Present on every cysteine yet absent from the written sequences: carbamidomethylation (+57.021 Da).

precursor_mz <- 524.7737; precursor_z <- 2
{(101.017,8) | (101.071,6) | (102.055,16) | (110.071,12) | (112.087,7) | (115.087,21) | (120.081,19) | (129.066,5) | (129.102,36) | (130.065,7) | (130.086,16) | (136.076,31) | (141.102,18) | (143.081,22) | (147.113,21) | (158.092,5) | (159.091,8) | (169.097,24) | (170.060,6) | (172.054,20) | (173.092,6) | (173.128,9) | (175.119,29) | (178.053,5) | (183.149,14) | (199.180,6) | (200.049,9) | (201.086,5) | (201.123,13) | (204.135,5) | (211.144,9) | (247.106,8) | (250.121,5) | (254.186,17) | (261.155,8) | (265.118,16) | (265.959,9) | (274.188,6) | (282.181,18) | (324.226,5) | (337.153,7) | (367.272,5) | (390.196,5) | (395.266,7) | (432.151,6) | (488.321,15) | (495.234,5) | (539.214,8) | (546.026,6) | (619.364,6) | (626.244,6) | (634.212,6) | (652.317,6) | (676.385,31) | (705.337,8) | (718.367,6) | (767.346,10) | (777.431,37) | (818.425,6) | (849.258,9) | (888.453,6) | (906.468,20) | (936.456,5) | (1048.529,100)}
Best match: AAETGMTLVR, 90%
Precursor error: -5.2 ppm; Explained intensity: 26%; Bonds covered: 7 of 9; Residues the ladder does not order: T7-L8
Assignments: 175.119 (y1) | 274.188 (y2) | 488.321 (y4) | 619.364 (y5) | 676.385 (y6) | 777.431 (y7) | 906.468 (y8) | 143.081 (b2) | 158.092 (y1-NH3) | 888.453 (y8-H2O) | 115.087 (a2) | 102.055 (imm. E) | 112.087 (imm. R-NH3)

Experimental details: Protease used: trypsin. Multiply charged fragments may be listed at their singly charged m/z, since the data were charge-deconvoluted.